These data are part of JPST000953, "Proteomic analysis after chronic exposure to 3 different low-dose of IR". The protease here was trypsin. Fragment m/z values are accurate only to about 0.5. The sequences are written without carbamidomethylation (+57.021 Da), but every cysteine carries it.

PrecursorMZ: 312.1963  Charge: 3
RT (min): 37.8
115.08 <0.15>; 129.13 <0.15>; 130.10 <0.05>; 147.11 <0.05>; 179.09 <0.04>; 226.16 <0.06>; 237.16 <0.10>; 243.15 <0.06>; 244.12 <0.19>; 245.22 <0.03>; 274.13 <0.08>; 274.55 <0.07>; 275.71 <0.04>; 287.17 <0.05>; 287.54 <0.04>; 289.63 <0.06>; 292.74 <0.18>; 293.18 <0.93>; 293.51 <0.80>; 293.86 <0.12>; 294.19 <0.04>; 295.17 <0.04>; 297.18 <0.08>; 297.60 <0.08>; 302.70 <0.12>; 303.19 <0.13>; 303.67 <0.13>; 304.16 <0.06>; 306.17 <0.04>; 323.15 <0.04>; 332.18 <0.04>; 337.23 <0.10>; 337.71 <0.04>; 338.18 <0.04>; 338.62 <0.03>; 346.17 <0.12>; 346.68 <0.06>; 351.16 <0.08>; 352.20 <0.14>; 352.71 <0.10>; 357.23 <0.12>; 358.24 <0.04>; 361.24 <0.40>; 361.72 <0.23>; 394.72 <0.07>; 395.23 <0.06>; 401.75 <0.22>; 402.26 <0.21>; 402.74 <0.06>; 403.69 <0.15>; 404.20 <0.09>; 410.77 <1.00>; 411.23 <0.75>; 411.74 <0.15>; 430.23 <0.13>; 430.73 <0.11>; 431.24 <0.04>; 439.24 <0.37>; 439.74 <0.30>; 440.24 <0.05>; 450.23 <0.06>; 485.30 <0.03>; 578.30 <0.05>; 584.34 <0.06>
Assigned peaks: 147.11 = y1 +K | 244.12 = y2 +P | 357.23 = y3 +L | 485.30 = y4 +K | 584.34 = y5 +V | 292.74 = y5^2 | 361.24 = y6^2 +H | 410.77 = y7^2 +V | 439.24 = y8^2 +G | 293.51 = y8^3 | 115.08 = b2 +GG | 351.16 = b4 +VH | 450.23 = b5 +V | 578.30 = b6 +K | 346.17 = b7^2 +L | 129.13 = y1-18 | 337.23 = b7-18^2 | 358.24 = y3 iso1
Suggested sequence: GGVHVKLPK (0.99)
Modified residues: none
Backbone bonds with an ion: 8 of 8
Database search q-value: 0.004
Order not fixed by the main ion series: none